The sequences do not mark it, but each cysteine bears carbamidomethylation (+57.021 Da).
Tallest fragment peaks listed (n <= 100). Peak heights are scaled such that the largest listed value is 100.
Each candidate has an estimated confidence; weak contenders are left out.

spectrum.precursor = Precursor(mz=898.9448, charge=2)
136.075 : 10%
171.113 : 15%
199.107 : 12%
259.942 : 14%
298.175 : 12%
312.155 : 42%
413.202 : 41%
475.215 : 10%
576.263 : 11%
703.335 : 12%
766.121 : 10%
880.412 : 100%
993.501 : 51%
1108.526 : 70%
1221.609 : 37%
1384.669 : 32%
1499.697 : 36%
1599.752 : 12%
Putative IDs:
1. TPVDYIDLPYSSSPSR: strong, 90%
PTMs: none | Formula: C80H121N19O28 | Precursor error: +6.8 ppm | Intensity explained: 91% | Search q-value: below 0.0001 | Protein's organism: Mus musculus | Measured neutral mass: 1795.875 Da
Fragment annotation:
880.412,y8
993.501,y9
1108.526,y10
1221.609,y11
1384.669,y12
1499.697,y13
199.107,b2
298.175,b3
413.202,b4
576.263,b5
171.113,a2
312.155,int. PVD
475.215,int. PVDY
136.075,Imm-Y

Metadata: Sample organism: Mus musculus. Experimental condition: material: whole brain lysate immunoprecipitate; treatment: control IgG IP; extract: gel plug in-gel tryptic digest. The enzyme used for digestion was trypsin. Tandem mass spectra were obtained on Q Exactive Plus.